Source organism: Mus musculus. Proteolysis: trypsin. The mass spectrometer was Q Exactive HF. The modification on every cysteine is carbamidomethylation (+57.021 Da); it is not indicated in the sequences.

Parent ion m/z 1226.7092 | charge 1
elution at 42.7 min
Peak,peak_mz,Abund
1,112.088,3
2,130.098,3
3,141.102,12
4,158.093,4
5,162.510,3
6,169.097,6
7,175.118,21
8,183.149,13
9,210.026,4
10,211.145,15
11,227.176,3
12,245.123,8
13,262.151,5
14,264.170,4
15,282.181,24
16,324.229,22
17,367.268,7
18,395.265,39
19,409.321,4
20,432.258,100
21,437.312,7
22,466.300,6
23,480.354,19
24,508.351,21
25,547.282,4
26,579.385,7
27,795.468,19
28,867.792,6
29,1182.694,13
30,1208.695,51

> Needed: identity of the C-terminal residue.
Arginine, R.

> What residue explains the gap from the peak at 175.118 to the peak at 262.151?
The gap equals 87.033 and corresponds to serine (S), which has a residue mass of 87.032.

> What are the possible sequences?
1. APILIATDVASR	0.99

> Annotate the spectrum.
{"y1 +R": 175.12, "y2 +S": 262.15, "y4 +VA": 432.26, "y5 +D": 547.28, "b2 +AP": 169.10, "b3 +I": 282.18, "b4 +L": 395.27, "b5 +I": 508.35, "b6 +A": 579.39, "b8 +TD": 795.47, "a2": 141.10, "a4": 367.27, "a5": 480.35, "p-H2O": 1208.70, "internal PI-CO": 183.15, "internal PI": 211.15, "internal IL": 227.18, "internal PIL": 324.23, "internal PILI": 437.31, "Imm-R-NH3": 112.09}

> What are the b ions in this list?
b2, b3, b4, b5, b6 and b8.